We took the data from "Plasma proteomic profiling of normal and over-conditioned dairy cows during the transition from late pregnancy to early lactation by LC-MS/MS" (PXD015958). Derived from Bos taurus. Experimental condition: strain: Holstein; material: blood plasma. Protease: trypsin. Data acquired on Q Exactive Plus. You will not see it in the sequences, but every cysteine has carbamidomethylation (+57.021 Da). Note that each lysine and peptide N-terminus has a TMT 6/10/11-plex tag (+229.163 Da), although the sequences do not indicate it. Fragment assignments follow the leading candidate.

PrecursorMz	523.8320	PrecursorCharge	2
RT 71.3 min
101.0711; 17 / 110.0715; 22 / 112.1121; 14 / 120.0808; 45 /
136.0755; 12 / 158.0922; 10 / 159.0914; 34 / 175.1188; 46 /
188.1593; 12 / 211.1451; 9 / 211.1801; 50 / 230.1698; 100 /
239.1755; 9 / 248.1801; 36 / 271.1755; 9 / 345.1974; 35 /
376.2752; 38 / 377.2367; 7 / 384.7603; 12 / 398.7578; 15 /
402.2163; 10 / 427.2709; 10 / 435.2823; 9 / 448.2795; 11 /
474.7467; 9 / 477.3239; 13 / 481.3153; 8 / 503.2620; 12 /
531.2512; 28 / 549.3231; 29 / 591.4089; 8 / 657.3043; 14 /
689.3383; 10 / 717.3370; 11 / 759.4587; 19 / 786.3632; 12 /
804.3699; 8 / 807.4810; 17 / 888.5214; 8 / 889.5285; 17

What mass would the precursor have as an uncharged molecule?
A neutral mass of 1045.649 Da follows from (m/z − 1.00728) × 2.

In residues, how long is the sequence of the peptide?
Residues: 7.

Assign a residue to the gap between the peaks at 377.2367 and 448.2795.
Measured gap 71.0428 versus residue mass 71.0371: a match to alanine (A).

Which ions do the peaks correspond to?
y1 +R 175.12; b1 +F 377.24; b2 +A 448.28; b3 +T 549.32; b5 +PL 759.46; y1-NH3 158.09; y2-NH3 271.18; y4-NH3 481.32; imm. F 120.08; whole tag 230.17

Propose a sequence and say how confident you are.
FATPLIR
Confidence: 98%